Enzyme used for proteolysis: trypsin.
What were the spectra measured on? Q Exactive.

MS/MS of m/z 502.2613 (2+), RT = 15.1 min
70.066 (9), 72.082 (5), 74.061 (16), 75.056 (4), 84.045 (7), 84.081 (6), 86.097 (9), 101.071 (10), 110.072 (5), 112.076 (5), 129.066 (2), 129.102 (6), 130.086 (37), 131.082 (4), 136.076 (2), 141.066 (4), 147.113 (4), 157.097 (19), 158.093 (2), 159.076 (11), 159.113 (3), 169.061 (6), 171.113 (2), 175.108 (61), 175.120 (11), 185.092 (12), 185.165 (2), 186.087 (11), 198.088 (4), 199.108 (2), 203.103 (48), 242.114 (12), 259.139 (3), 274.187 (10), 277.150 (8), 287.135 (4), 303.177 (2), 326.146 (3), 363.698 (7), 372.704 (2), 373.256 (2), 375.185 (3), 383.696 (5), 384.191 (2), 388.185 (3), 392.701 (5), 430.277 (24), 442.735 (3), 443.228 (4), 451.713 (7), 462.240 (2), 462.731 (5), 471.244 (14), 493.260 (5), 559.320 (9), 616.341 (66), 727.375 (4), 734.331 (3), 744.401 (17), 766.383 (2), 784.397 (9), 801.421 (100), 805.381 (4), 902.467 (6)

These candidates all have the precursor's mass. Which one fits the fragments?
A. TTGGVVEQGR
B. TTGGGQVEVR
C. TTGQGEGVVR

TTGQGEGVVR, candidate C.

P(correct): 99%
Assigned peaks: immonium V (72.08), a1 (74.06), immonium E-18 (84.05), immonium Q (101.07), internal GV-28 (129.10), internal TG-28 (131.08), internal TG-18 (141.07), internal GV (157.10), y1-17 (158.09), internal TG (159.08), a2 (175.11), y1 (175.12), b2-18 (185.09), internal GQ (186.09), b2 (203.10), b3-18 (242.11), y2 (274.19), internal TGQ (287.14), y7-18^2 (363.70), y7^2 (372.70), y3 (373.26), b4 (388.19), y8-17^2 (392.70), y4 (430.28), y9-18^2 (442.74), y9-17^2 (443.23), parent-18^2 (493.26), y5 (559.32), y6 (616.34), y7-17 (727.38), y7 (744.40), y8-17 (784.40), y8 (801.42), y9 (902.47)